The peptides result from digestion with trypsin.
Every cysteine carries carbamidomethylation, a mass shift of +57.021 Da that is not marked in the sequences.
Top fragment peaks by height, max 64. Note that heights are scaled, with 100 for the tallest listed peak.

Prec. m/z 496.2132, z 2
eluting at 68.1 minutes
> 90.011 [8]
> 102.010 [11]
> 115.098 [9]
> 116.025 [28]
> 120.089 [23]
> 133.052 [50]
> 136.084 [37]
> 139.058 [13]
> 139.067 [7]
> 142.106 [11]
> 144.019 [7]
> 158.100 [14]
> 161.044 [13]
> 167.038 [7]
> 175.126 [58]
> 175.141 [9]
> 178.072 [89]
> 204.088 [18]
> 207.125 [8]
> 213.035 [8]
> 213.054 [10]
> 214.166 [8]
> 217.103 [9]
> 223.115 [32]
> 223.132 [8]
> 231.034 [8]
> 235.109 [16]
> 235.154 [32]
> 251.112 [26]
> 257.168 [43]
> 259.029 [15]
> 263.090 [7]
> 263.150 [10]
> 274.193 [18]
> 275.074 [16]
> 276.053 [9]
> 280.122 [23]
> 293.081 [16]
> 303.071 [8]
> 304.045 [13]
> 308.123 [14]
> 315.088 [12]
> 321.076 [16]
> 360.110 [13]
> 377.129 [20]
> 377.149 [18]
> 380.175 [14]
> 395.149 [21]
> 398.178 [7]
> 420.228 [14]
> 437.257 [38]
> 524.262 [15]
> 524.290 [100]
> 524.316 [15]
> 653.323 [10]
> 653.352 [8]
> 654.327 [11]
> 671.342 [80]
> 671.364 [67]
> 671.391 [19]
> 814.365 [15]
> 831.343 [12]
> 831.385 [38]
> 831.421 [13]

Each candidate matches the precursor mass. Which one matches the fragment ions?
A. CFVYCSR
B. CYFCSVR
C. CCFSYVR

CCFSYVR, candidate C. Series b and y, matched ions: 1 for A, 2 for B and 5 for C.

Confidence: very high
Fragment ions:
  257.168 y2-NH3
  274.193 y2
  293.081 a2
  321.076 b2
  398.178 int FSY
  420.228 y3-NH3
  437.257 y3
  524.290 y4
  653.352 y5-H2O
  654.327 y5-NH3
  671.342 y5
  814.365 y6-NH3
  831.385 y6